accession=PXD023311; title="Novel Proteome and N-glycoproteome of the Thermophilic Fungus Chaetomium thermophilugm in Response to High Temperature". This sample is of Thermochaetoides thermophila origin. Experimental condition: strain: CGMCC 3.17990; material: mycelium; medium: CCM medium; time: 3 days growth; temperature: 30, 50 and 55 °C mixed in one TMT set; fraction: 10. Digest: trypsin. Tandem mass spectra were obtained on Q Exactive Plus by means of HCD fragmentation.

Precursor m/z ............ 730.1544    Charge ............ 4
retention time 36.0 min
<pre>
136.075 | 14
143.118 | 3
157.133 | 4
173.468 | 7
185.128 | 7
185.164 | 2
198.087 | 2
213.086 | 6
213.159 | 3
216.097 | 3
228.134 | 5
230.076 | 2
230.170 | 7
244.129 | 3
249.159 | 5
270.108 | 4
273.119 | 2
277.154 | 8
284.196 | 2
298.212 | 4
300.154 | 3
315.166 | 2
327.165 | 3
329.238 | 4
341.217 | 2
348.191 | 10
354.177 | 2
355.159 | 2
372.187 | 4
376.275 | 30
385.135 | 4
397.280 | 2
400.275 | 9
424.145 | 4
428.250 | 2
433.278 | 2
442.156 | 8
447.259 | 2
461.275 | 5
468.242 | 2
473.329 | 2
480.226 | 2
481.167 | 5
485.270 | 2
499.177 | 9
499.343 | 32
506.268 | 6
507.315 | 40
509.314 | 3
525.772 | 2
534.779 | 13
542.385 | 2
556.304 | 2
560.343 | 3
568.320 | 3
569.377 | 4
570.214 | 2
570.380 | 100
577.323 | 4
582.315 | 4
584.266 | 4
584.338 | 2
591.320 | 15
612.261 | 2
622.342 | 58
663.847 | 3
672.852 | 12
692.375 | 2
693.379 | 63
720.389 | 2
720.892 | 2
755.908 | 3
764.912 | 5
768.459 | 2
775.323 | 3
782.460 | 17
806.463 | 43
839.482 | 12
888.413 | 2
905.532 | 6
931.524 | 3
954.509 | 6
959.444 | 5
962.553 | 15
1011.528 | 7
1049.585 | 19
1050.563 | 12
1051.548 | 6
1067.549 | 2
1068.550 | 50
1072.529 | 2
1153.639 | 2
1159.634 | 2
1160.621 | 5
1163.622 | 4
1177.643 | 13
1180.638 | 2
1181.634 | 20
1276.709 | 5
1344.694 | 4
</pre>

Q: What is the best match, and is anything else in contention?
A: {"[+229.1629]-VAVAPDGN[+0.9840]GGIYLALVQSGVLADMK[+229.1629]": "99%"}

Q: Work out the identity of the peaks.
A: 570.380 = b4; 693.379 = y4; 622.342 = y3; 1068.550 = b10; 806.463 = y5; 507.315 = y2; 499.343 = b3; 376.275 = y1; 1181.634 = b11; 1049.585 = y8; 782.460 = b6; 962.553 = y7; 136.075 = imm Y; 1177.643 = y9; 839.482 = b7; 348.191 = internal YLA; 499.177 = internal PDGN[+0.9840]GG; 400.275 = b2; 442.156 = internal PDGN[+0.9840]G; 277.154 = internal IY; 230.170 = intact tag; 185.128 = internal LA; 1011.528 = b9; 905.532 = y6; 213.086 = internal PD; 954.509 = b8; 249.159 = internal IY-CO; 228.134 = internal VQ; 1160.621 = y9-NH3; 1276.709 = y10; 461.275 = internal IYLA; 1163.622 = b11-H2O; 385.135 = internal PDGN[+0.9840]; 372.187 = internal VQSG; 157.133 = internal LA-CO; 1344.694 = b12; 329.238 = b1; 298.212 = internal LAL; 270.108 = internal PDG; 244.129 = internal SGV; 300.154 = internal LAD; 216.097 = internal QS; 213.159 = internal LV; 315.166 = internal VQS; 185.164 = internal LV-CO; 447.259 = internal GIYL; 230.076 = internal GN[+0.9840]G; 1153.639 = a11; 284.196 = internal ALV; 198.087 = internal QS-H2O; 1159.634 = y9-H2O; 428.250 = internal LVQS; 273.119 = internal QSG; 341.217 = internal LVQ; 397.280 = internal LALV; 542.385 = a4

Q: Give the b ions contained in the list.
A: b1, b2, b3, b4, b6, b7, b8, b9, b10, b11 and b12.

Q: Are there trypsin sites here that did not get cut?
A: No.

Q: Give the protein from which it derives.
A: UDP-N-acetylglucosamine diphosphorylase (CTHT_0058610, G0SCW5, Chaetomium thermophilum), residues 224 to 248.

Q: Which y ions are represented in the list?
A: y1, y2, y3, y4, y5, y6, y7, y8, y9 and y10.